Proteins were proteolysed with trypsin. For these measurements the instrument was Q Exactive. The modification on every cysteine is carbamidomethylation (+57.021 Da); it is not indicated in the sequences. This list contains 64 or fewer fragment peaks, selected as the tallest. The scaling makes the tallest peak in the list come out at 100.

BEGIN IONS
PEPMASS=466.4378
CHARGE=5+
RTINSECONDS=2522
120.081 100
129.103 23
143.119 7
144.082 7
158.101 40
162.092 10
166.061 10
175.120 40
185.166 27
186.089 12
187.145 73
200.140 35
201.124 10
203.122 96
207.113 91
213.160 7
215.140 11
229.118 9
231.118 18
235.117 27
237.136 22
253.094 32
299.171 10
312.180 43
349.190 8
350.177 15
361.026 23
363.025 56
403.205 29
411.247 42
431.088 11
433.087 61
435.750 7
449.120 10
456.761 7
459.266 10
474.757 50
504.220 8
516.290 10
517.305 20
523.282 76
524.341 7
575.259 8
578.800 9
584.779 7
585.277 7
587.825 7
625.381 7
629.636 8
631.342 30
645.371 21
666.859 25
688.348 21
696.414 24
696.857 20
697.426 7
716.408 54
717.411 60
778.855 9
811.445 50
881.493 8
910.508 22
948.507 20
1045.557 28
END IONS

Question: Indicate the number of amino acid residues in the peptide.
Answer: A total of 21 residues.

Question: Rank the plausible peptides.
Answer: MVIVHDGPSFAEPHDATIVHR (confidence 0.99)

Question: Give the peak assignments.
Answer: 120.081 immonium F | 175.120 y1 | 203.122 a2 | 231.118 b2 | 312.180 y2 | 349.190 y9^3+ | 411.247 y3 | 474.757 y8^2+ | 523.282 y9^2+ | 578.800 y10-18^2+ | 625.381 y5 | 688.348 y12-17^2+ | 696.414 y6 | 696.857 y12^2+ | 811.445 y7 | 948.507 y8 | 1045.557 y9

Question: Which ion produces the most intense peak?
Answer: Peak m/z 120.081 -> immonium F: the immonium ion of phenylalanine.